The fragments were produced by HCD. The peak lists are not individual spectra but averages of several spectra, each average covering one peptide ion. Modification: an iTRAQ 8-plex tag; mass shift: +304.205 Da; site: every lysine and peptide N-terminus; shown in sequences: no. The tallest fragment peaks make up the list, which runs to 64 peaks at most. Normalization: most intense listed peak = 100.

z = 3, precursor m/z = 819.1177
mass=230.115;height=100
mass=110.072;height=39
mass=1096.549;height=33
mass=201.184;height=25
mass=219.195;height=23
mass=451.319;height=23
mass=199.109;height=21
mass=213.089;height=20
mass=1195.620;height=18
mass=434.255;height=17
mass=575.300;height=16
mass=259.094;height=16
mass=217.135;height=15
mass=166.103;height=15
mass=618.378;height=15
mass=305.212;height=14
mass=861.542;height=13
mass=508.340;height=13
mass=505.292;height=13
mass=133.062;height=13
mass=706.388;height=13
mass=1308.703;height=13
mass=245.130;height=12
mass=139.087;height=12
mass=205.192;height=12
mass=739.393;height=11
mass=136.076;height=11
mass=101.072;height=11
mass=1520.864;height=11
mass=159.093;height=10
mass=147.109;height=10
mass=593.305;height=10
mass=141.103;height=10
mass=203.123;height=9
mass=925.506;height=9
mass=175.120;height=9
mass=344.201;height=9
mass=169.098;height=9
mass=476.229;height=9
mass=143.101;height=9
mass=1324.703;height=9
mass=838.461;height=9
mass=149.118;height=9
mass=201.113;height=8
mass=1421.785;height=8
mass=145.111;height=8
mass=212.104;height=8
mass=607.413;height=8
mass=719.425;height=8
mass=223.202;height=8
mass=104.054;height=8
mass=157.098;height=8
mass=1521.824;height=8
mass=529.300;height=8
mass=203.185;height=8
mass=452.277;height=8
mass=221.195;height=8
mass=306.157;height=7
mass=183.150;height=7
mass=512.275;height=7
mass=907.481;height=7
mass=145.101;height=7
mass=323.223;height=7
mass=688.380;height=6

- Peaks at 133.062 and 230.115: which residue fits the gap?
  They sit 97.053 apart, and that matches proline (P) (residue mass 97.053).

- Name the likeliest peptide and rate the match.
  EALTFDDVLLVPAHSTVLPN - 99%

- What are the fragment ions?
  immonium H 110.072
y1+ 133.062
y2-H2O+ 212.104
y2-NH3+ 213.089
y2+ 230.115
tag ion 305.212
int PAH 306.157
b1+ 434.255
b2+ 505.292
int PAHSTV 593.305
b3+ 618.378
b4+ 719.425
b7+ 1096.549
b8+ 1195.620
b9+ 1308.703
b10+ 1421.785
b11+ 1520.864

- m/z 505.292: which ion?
  Assignment for m/z 505.292: b2+, i.e. the first 2 residues (EA), charge 1+.

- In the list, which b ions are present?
  b1, b2, b3, b4, b7, b8, b9, b10 and b11.

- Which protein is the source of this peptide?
  Inosine-5'-monophosphate dehydrogenase (guaB, P0ADG7), residues 7 to 26.